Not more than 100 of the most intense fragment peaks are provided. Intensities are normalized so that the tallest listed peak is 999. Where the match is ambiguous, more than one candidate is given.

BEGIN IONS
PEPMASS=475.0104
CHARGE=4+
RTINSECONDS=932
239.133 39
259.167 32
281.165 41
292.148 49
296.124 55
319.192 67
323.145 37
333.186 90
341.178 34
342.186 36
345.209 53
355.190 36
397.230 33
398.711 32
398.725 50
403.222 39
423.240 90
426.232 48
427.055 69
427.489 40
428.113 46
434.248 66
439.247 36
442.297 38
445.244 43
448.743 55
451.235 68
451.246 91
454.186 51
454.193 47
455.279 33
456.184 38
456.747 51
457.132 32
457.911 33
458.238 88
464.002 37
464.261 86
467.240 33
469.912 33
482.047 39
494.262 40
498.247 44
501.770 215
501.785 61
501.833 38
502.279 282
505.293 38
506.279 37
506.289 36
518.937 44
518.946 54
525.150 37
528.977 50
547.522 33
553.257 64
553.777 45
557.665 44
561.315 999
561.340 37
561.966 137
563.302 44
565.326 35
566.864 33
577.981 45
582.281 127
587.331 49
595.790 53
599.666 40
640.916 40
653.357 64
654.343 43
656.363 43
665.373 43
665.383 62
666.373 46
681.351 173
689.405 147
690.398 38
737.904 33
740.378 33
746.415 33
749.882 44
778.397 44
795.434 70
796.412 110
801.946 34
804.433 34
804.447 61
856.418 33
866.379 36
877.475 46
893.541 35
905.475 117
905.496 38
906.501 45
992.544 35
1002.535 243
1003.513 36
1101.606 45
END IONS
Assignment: TIKGAGHMVPTDKPRAAF
Match confidence: very strong
Runners-up: -
Modified residues: none | Formula: C84H137N25O23S | Calculated mass: 1896.0040 Da | Bonds covered: 11 of 17 | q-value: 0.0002 | Order not shown by the fragments: T1-K3, G4-H7
Matched peaks:
* 281.165 = y5 2+
* 323.145 = internal GAGH
* 333.186 = b7 2+
* 345.209 = y6 2+
* 398.711 = b8 2+
* 439.247 = b9-H2O 2+
* 464.261 = y4
* 501.770 = y9 2+
* 518.937 = y15 3+
* 561.315 = y5
* 577.981 = b17 3+
* 665.373 = b7
* 689.405 = y6
* 740.378 = y14-H2O 2+
* 778.397 = b8-H2O
* 795.434 = b15 2+
* 796.412 = b8
* 804.433 = y7
* 877.475 = b9-H2O
* 905.475 = y8
* 992.544 = b10
* 1002.535 = y9
* 1101.606 = y10

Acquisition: Species sampled: Mus musculus. Sample conditions: material: liver; extract: endogenous peptide extract. The peptides under study were measured in the absence of a protease digestion step. The instrument was timsTOF HT.